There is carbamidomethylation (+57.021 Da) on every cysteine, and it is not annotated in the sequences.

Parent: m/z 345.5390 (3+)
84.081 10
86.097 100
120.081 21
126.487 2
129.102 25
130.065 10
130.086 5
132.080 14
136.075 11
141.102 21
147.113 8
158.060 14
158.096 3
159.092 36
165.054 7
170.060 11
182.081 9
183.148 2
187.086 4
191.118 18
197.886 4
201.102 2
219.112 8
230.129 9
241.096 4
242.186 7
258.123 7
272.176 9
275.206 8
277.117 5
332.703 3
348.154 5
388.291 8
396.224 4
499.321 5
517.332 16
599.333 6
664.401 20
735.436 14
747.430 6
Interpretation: IWAFELKK
Estimated confidence: 0.99
Other contenders: none in contention
Modifications: none | Molecular formula: C52H79N11O11 | Theoretical neutral mass: 1033.5961 Da | Precursor error: -0.9 ppm | Bond coverage: 6 of 7 | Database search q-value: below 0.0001 | Protein: Transcriptional regulator (SMACR_06033, A0A8S8ZFV7) | Neutral mass: 1033.595 Da | Order taken from the database: I1-W2
Explained peaks:
147.113 y1
275.206 y2
388.291 y3
517.332 y4
664.401 y5
332.703 y5^2
735.436 y6
129.102 y1-H2O
130.086 y1-NH3
499.321 y4-H2O
272.176 a2
191.118 internal-AF-CO
219.112 internal-AF
230.129 internal-WA-CO
242.186 internal-LK
258.123 internal-WA
277.117 internal-FE
348.154 internal-AFE
84.081 K-NH3 immonium
86.097 L/I immonium
120.081 F immonium
159.092 W immonium

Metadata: Source species: Sordaria macrospora. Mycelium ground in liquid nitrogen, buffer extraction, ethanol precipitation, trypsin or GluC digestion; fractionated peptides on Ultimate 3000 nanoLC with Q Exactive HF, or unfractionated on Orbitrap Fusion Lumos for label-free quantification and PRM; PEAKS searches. Conditions of this sample: strain: R19027 (wild type); genotype: wild type; genome: PRJNA391581; material: mycelium; time: 7 days; medium: BMM liquid medium; method: trypsin digestion, pH 8. Enzymatic digestion was performed using trypsin.